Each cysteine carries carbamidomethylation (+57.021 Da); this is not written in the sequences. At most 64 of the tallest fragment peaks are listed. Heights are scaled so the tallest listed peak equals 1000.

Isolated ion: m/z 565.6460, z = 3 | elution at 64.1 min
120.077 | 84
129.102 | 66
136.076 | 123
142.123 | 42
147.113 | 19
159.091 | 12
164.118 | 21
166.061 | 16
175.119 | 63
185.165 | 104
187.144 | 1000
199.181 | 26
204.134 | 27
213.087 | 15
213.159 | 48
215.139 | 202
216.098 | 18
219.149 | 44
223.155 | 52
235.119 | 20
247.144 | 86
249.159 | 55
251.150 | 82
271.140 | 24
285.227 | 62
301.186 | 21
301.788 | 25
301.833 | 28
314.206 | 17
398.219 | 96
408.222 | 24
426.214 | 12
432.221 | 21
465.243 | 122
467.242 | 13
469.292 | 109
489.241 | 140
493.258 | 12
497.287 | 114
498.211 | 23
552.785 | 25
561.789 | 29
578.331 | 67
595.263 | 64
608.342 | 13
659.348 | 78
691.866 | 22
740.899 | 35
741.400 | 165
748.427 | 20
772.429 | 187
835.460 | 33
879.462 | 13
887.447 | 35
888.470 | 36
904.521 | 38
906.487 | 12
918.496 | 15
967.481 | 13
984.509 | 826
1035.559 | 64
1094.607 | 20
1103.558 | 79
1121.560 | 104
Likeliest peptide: TIVFLHPDLGIGGAER (prob. 0.99)
Elemental formula: C77H123N21O22
Calculated monoisotopic mass: 1693.9152 Da
Share of listed intensity explained: 68%
Bonds covered: 10 of 15
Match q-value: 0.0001
Source protein: Alpha-1,3/1,6-mannosyltransferase ALG2 (SMACR_07237, A0A8S8ZLE0)
Organism: Sordaria macrospora
Neutral mass: 1693.916 Da
Order taken from the database: T1-I2, F4-L5, G10-I11, G13-E15
Fragment matches:
  187.144 a2+
  984.509 y10+
  215.139 b2+
  772.429 y8+
  489.241 y5+
  497.287 int(VFLH)
  1121.560 y11+
  185.165 int(IV-CO)
  398.219 int(FLH)
  247.144 int(VF)
  251.150 int(LH)
  1103.558 y11-H2O+
  659.348 y7+
  175.119 y1+
  223.155 int(LH-CO)
  213.159 int(IV)
  219.149 int(VF-CO)
  887.447 y9+
  740.899 y14++
  432.221 y4+
  235.119 int(HP)
  314.206 b3+
  213.087 int(PD)
  967.481 y10-NH3+

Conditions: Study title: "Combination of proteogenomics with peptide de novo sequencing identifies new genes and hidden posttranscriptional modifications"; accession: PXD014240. Sample species: Sordaria macrospora. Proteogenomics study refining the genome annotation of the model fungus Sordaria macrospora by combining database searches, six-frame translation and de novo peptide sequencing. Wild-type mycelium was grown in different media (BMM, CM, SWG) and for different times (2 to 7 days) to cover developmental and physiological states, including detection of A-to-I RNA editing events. Recorded for this sample: strain: R19027 (wild type); genotype: wild type; genome: PRJNA391581; material: mycelium; time: 7 days; medium: BMM liquid medium; method: trypsin digestion, pH 8. Proteins were cut into peptides with trypsin.